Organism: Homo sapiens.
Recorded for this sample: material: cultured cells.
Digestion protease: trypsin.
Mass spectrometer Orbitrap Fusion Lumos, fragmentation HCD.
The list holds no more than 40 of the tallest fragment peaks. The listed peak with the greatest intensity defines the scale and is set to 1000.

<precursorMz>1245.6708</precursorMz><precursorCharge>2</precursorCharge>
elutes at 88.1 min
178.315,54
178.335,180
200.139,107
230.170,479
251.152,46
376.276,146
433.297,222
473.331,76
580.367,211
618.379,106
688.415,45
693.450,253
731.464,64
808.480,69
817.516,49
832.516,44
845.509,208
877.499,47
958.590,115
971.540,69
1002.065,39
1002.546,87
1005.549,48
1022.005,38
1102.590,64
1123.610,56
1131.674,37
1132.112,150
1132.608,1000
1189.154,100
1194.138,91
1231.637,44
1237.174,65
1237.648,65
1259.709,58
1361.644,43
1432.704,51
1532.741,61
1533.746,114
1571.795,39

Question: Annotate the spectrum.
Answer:
* 200.139 = a2
* 230.170 = intact tag
* 376.276 = y1
* 433.297 = y2
* 580.367 = y3
* 618.379 = internal PYK(+229.16)
* 693.450 = y4
* 731.464 = internal LPYK(+229.16)
* 808.480 = y5
* 817.516 = a5
* 832.516 = internal PYK(+229.16)IT
* 845.509 = b5
* 958.590 = b6
* 971.540 = y6
* 1002.065 = y13 2+
* 1102.590 = y7
* 1123.610 = y15-NH3 2+
* 1132.112 = y15 2+
* 1231.637 = y8
* 1237.174 = precursor-NH3 2+
* 1259.709 = b9
* 1532.741 = y11
* 1533.746 = y11 13C

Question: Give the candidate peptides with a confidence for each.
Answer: NLPYK(+229.16)ITAEEMYDIFGK(+229.16)
Probability correct: 99%